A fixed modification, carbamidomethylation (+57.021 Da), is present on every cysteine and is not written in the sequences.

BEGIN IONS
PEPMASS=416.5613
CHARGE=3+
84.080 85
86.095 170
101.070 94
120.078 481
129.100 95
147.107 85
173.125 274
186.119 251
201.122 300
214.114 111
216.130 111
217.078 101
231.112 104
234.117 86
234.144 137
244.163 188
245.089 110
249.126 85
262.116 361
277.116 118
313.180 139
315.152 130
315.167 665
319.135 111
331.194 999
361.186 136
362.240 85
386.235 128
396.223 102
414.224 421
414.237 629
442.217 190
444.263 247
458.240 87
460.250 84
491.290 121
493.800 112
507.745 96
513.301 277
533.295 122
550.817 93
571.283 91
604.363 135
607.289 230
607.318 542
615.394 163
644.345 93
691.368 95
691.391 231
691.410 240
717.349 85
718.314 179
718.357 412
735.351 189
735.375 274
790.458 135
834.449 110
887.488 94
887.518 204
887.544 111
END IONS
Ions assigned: 234.144 (y2 +SK) | 331.194 (y3 +P) | 607.318 (y5 +FE) | 735.375 (y6 +Q) | 834.449 (y7 +V) | 201.122 (b2 +TV) | 315.167 (b3 +N) | 414.237 (b4 +V) | 513.301 (b5 +V) | 216.130 (y2-H2O) | 717.349 (y6-H2O) | 396.223 (b4-H2O) | 173.125 (a2) | 84.080 (imm. K-NH3) | 101.070 (imm. Q) | 120.078 (imm. F)
Likeliest peptide: TVNVVQFEPSK (confidence 0.90)
Molecular formula: C56H90N14O18 | Theoretical neutral mass: 1246.6558 Da | Share of listed intensity explained: 43% | Backbone bonds with an ion: 7 of 10 | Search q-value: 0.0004 | Taxon: Homo sapiens

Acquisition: Sample organism: Homo sapiens. Conditions of this sample: strain: 201B7 induced pluripotent stem cell line (passage 32); material: cell lysate tryptic digest. Enzyme: trypsin. Analysis was carried out on TripleTOF 5600.